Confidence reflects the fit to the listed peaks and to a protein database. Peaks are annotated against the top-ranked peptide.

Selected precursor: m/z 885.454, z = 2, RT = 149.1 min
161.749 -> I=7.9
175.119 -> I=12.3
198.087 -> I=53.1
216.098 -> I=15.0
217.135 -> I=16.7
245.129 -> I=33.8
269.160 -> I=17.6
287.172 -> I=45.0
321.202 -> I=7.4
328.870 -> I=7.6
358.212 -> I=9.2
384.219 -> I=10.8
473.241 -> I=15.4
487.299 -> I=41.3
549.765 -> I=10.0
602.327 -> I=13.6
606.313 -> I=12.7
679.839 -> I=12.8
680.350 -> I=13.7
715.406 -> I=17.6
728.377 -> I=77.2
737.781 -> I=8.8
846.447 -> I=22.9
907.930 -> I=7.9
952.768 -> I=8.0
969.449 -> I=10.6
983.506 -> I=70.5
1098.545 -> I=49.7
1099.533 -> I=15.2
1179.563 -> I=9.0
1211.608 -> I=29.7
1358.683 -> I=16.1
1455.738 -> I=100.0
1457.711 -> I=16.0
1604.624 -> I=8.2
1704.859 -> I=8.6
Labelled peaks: 175.119 is y1, 198.087 is b3-H2O, 216.098 is b3, 217.135 is internal-PF-CO, 245.129 is internal-PF, 358.212 is internal-PFL, 473.241 is internal-PFLD, 487.299 is y4, 549.765 is y9++, 602.327 is y5, 606.313 is y10++, 679.839 is y11++, 715.406 is y6, 728.377 is y12++, 846.447 is y7, 983.506 is y8, 1098.545 is y9, 1211.608 is y10, 1358.683 is y11, 1455.738 is y12
Call: ASGVPFLDHMLDQIAR (99%)
Mods: none | Formula: C78H124N22O23S | Theoretical neutral mass: 1768.8930 Da | Matched intensity: 76% | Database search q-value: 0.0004 | Species: Cupriavidus metallidurans | Cleavage: one end was not made by the enzyme | Residues whose order the peaks leave open: A1-G3, Q13-A15

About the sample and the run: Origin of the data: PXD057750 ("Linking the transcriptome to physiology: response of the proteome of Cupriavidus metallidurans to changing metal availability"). Source species: Cupriavidus metallidurans CH34. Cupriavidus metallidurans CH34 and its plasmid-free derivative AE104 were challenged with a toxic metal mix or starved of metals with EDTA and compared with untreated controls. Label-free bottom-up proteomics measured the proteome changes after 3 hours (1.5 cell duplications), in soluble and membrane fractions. Sample conditions: medium: Tris-buffered mineral salt medium with sodium gluconate. The protease here was trypsin. Precursors were fragmented using HCD; instrument: Orbitrap Exploris 480.